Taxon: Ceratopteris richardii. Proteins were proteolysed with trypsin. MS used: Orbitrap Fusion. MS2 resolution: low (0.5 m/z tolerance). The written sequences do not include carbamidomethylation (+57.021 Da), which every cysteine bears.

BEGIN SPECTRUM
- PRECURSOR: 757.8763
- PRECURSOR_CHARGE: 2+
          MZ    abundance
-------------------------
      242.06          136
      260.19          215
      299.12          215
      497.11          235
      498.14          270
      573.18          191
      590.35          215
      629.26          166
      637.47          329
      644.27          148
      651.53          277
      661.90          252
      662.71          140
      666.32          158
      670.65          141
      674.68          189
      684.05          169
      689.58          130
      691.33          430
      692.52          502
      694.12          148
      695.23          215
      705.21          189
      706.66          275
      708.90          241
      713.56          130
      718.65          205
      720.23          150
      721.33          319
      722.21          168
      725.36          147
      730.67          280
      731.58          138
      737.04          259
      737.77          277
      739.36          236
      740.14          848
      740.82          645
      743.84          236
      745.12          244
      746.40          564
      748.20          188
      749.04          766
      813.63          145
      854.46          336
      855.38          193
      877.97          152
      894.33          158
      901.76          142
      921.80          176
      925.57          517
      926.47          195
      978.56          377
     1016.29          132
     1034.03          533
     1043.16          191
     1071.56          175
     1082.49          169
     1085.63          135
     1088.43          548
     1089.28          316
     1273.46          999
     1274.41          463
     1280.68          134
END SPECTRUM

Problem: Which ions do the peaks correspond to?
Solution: 1273.46 (y11), 749.04 (p-H2O 2+), 1088.43 (y9), 925.57 (y8), 1274.41 (y11 13C), 691.33 (y6), 854.46 (y7), 637.47 (y11 2+), 1089.28 (y9 13C), 299.12 (b3), 590.35 (b5), 926.47 (y8 13C), 855.38 (y7 13C), 573.18 (b5-NH3), 1071.56 (y9-NH3), 644.27 (b6-NH3), 242.06 (b2)

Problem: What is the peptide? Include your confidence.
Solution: LQGQYAYQESLSK
Certainty: 99%
Runners-up: none found